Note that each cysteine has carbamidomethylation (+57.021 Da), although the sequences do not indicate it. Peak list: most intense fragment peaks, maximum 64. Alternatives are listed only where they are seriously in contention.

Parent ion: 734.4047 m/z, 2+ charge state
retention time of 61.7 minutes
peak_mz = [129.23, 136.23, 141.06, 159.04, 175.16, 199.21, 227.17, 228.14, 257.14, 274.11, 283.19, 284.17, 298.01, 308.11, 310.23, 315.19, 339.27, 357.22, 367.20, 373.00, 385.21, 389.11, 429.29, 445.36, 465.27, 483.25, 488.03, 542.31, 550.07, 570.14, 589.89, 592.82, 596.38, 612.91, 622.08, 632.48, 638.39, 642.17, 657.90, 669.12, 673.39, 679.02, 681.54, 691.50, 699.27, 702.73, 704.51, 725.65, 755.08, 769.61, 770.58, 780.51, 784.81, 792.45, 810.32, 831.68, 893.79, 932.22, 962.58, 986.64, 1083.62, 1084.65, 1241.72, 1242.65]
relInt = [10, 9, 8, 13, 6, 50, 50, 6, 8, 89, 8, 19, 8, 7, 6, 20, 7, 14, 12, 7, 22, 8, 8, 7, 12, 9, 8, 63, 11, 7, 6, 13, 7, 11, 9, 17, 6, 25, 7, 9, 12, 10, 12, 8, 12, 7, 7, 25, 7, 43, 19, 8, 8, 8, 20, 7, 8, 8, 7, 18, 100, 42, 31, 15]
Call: LIGTPGCPAIVDVR [0.99]
Share of listed intensity explained: 64%
Bonds covered: 9 of 13
Neutral mass: 1466.795 Da
Order taken from the database: G6-C7, P8-I10
Peak labels:
* 175.16 = y1
* 274.11 = y2
* 389.11 = y3
* 488.03 = y4
* 769.61 = y7
* 986.64 = y9
* 1083.62 = y10
* 542.31 = y10^2
* 592.82 = y11^2
* 1241.72 = y12
* 227.17 = b2
* 284.17 = b3
* 385.21 = b4
* 699.27 = b7
* 257.14 = y2-17
* 367.20 = b4-18
* 962.58 = b10-18
* 199.21 = a2
* 357.22 = a4
* 465.27 = y8^2 or b5-17
* 725.65 = precursor-18^2
* 770.58 = y7 iso1
* 1084.65 = y10 iso1
* 1242.65 = y12 iso1

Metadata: Organism: Methylorubrum extorquens PA1. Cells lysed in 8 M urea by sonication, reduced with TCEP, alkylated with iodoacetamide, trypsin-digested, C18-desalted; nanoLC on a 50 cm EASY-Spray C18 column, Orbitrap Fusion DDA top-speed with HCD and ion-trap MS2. The protease here was trypsin. Fragmentation: HCD; instrument: Orbitrap Fusion. Fragment masses are of low resolution, good to about 0.5 m/z.